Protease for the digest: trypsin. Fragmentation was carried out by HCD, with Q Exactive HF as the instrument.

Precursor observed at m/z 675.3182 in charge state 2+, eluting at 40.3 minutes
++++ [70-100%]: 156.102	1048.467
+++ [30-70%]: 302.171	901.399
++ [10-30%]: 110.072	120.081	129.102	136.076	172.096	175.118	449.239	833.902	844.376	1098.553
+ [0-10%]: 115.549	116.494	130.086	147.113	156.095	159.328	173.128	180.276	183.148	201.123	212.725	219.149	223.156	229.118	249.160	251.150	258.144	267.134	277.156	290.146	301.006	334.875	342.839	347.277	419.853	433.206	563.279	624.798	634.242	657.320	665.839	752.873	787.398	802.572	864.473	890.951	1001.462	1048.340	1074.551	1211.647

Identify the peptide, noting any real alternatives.
TK[Lactyl]FGPLNDDDR
Estimated probability: 0.90

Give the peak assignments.
120.081 immonium F | 175.118 y1 | 290.146 y2 | 302.171 b2 | 449.239 b3 | 624.798 y10^2+ | 634.242 y5 | 844.376 y7 | 901.399 y8 | 1048.467 y9

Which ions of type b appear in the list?
b2 and b3.

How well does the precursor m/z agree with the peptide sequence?
That is an error of -3.0 ppm, since the calculated m/z is 675.3202.